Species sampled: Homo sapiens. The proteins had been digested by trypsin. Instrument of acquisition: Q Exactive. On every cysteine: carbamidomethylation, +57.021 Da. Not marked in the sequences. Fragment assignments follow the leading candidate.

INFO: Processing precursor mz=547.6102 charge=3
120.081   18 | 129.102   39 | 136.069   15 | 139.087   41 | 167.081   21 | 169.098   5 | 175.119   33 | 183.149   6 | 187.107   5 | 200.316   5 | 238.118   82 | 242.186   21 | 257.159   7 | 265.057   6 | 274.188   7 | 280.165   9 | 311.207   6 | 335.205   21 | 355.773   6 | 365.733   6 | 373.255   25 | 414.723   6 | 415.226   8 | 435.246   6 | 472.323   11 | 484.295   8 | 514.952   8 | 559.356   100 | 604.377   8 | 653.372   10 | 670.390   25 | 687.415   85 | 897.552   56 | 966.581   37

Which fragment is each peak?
{"175.119": "y(1) +R", "274.188": "y(2) +V", "373.255": "y(3) +V", "472.323": "y(4) +V", "559.356": "y(5) +S", "687.415": "y(6) +Q", "897.552": "y(8) +PL", "653.372": "y(11)++ +LKS[Phospho]", "265.057": "b(2) +S[Phospho]P", "257.159": "y(2)-NH3", "670.390": "y(6)-NH3", "335.205": "y(6)-H2O++", "966.581": "y(9)-H3PO4", "604.377": "y(11)-H3PO4++", "167.081": "b(2)-H3PO4", "238.118": "b(3)-H3PO4", "514.952": "prec-H3PO4+++", "169.098": "internal PA", "187.107": "internal SV", "242.186": "internal LK"}

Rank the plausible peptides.
S[Phospho]PALKS[Phospho]PLQSVVVR
Match confidence: 0.99
Next best: none

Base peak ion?
Assignment for m/z 559.356: y(5), i.e. the last 5 residues (SVVVR), charge 1+.